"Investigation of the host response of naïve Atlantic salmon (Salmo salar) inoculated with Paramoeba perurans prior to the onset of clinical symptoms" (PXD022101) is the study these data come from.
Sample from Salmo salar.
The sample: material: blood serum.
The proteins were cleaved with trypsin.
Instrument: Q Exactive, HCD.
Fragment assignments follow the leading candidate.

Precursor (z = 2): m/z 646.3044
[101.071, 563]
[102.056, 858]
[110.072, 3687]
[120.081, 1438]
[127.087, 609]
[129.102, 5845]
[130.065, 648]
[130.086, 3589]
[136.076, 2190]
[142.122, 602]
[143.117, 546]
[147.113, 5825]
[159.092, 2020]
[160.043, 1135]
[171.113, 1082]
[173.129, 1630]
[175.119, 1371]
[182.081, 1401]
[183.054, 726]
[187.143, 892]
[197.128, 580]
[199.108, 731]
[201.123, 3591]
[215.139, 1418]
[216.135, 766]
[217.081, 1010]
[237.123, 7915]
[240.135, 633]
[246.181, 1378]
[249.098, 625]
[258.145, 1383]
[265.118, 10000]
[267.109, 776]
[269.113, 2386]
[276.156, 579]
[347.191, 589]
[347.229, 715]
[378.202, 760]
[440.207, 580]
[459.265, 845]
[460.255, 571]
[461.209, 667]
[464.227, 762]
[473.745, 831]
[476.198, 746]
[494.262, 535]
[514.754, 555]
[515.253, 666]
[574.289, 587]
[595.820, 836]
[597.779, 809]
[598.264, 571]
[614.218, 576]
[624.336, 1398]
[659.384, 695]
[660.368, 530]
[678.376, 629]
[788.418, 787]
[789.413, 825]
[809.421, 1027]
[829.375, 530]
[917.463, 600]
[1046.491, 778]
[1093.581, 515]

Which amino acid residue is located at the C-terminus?
Lysine, symbol K.

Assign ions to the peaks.
102.056 = immonium E; 110.072 = immonium H; 120.081 = immonium F; 129.102 = y_1-H2O+; 130.086 = y_1-NH3+; 147.113 = y_1+; 217.081 = b_2+; 258.145 = y_2-H2O+; 276.156 = y_2+; 347.191 = y_3+; 473.745 = y_8++; 494.262 = y_4+; 614.218 = b_5+; 660.368 = y_6-H2O+; 678.376 = y_6+; 809.421 = y_7+

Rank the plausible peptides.
TDEHMLAFAEK, firm

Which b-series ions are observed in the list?
b2 and b5.

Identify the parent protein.
AMP deaminase (ampd1, B5DFU7), residues 11 to 21.

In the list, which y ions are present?
y1, y2, y3, y4, y6, y7 and y8.

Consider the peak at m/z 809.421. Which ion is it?
m/z: 809.421 | Ion: y_7+ | Description: the last 7 residues (MLAFAEK), charge 1+